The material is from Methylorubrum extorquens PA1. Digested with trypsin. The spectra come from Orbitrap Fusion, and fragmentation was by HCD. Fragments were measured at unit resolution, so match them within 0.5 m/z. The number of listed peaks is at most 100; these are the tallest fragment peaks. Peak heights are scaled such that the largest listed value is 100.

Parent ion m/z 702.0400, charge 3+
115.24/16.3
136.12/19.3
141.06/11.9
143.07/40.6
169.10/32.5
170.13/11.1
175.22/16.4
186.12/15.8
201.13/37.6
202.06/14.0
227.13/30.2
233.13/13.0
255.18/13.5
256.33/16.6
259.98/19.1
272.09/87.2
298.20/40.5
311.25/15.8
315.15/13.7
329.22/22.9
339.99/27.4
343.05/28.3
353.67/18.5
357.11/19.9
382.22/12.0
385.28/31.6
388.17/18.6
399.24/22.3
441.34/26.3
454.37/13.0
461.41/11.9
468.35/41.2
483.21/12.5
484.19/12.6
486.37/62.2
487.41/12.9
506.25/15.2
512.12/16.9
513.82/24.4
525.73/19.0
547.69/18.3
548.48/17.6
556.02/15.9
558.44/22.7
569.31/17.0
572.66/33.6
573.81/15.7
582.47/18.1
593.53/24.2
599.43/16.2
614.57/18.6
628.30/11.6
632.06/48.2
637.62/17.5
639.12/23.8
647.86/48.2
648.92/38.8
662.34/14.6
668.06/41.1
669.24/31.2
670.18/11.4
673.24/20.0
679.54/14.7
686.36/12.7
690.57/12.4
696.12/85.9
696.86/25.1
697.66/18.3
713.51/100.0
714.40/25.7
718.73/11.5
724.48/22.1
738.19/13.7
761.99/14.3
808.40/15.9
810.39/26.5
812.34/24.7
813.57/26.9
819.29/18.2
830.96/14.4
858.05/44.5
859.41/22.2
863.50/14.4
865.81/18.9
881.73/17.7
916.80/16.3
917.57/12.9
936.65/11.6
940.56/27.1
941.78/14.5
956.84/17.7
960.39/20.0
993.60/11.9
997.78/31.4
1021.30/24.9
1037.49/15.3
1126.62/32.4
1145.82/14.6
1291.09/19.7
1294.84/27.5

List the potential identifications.
AAEAPELQPAEGQVNLTLPR (0.99)

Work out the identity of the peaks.
175.22 -> y_1; 385.28 -> y_3; 486.37 -> y_4; 713.51 -> y_6; 812.34 -> y_7; 940.56 -> y_8; 997.78 -> y_9; 1126.62 -> y_10; 1294.84 -> y_12; 647.86 -> y_12^2; 881.73 -> y_16^2; 143.07 -> b_2; 343.05 -> b_4; 569.31 -> b_6; 810.39 -> b_8; 272.09 -> y_2 or b_3; 599.43 -> y_5 or y_11^2; 487.41 -> y_4+i; 714.40 -> y_6+i

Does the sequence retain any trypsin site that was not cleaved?
No site was missed.